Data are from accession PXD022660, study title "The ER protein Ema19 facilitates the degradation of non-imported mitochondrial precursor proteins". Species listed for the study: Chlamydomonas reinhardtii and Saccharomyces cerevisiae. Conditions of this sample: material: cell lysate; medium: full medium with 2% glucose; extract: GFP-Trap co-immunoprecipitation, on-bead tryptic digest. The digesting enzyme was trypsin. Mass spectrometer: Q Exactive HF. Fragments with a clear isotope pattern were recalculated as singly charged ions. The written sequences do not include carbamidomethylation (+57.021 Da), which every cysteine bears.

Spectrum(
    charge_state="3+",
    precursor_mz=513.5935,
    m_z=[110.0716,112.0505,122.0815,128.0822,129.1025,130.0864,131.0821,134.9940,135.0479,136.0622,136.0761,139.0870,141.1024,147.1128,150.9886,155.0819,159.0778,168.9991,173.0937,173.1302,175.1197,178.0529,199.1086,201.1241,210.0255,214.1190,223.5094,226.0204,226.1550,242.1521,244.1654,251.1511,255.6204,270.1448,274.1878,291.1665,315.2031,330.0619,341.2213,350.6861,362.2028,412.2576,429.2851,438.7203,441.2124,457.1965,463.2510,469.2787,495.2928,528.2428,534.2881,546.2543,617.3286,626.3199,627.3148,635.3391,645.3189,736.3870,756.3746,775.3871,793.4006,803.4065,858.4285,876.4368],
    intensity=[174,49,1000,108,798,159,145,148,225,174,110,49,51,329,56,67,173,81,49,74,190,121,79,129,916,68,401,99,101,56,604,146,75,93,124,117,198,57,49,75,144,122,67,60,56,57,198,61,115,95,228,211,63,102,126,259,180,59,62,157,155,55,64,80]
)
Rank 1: KENSSVTGTTATAGSK
How sure: firm
Modifications: none
Formula: C61H107N19O27
Calculated mass: 1537.7584 Da
Matched intensity: 34%
Cleavages seen: 10 of 15
From protein: Nucleoporin NUP170 (NUP170, P38181)
Location: 548-563
Protein's organism: Saccharomyces cerevisiae
Precursor neutral mass: 1537.759 Da
Order not shown by the fragments: K1-S5, G14-S15
Explained peaks: 129.10 (y1-H2O+) | 130.09 (y1-NH3+) | 147.11 (y1+) | 173.09 (y4-NH3++) | 291.17 (y3+) | 362.20 (y4+) | 438.72 (y10-H2O++) | 441.21 (b4-H2O+) | 463.25 (y5+) | 528.24 (b5-H2O+) | 534.29 (y6+) | 546.25 (b5+) | 617.33 (y7-H2O+) | 627.31 (b6-H2O+) | 635.34 (y7+) | 645.32 (b6+) | 736.39 (y8+) | 775.39 (y9-H2O+) | 793.40 (y9+) | 876.44 (y10-H2O+)